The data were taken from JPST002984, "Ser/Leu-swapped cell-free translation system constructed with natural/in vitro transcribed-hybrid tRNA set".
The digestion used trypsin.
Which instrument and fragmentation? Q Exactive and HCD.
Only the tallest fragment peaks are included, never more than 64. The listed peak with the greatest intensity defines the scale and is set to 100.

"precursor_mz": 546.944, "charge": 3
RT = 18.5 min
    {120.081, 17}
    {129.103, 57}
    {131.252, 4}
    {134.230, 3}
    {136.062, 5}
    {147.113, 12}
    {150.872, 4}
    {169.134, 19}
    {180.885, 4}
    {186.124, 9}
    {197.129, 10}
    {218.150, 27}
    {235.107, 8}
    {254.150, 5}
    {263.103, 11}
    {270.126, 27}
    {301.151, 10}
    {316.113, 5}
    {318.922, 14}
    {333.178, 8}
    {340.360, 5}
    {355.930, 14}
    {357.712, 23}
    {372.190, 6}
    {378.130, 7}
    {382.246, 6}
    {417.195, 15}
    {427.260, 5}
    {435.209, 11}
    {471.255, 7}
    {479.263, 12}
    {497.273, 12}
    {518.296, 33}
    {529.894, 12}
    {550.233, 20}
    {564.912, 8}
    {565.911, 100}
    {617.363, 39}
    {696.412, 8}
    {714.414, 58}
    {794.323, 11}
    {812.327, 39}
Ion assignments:
714.414,y6+
263.103,b2+
696.412,y6-H2O+
794.323,b7-H2O+
235.107,a2+
120.081,Imm-F
Sequences that fit:
1. FDFDSSLISILPWV 0.45
Observed mass: 1637.810 Da